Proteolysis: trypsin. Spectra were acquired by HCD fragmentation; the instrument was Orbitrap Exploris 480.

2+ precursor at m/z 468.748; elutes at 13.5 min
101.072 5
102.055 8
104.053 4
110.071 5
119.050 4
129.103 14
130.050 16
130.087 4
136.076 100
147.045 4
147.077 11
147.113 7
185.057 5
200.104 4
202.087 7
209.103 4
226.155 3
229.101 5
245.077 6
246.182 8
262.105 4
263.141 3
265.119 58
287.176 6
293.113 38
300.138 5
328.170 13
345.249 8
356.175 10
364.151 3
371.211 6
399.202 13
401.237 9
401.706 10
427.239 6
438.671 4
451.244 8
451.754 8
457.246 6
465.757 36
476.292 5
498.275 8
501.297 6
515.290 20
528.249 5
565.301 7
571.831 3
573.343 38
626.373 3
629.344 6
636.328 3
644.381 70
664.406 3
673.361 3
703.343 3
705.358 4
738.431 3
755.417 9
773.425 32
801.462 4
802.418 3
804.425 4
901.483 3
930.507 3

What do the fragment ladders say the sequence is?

The precursor at m/z 468.748, charge 2+, has a neutral mass of 935.481 Da.

y-ion series, C-terminus onward, starting at 19.018 (water plus a proton):
y1 147.113: +128.095 = K
y2 246.182: +99.069 = V
y3 345.249: +99.067 = V
y4 476.292: +131.043 = M
y5 573.343: +97.051 = P
y6 644.381: +71.038 = A
y7 773.425: +129.044 = E
From the last y ion up to MH+: 163.06 = Y

Take a proton (1.007) as the start and read the b series from the N-terminus:
b2 293.113: +292.106 = a gap that fits E + Y (order open)
b3 364.151: +71.038 = A

This spectrum was matched to YEAPMVVK, which has a computed mass of 935.479 Da.

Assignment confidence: 0.99
Ions assigned: 136.076 -> imm(Y), 644.381 -> y6, 265.119 -> a2, 293.113 -> b2, 573.343 -> y5, 773.425 -> y7, 129.103 -> y1-H2O, 328.170 -> internal-PMV, 755.417 -> y7-H2O, 246.182 -> y2, 102.055 -> imm(E), 345.249 -> y3, 147.113 -> y1, 427.239 -> internal-PMVV, 287.176 -> y5²⁺, 476.292 -> y4, 300.138 -> internal-APM, 229.101 -> internal-PM, 130.087 -> y1-NH3, 104.053 -> imm(M), 364.151 -> b3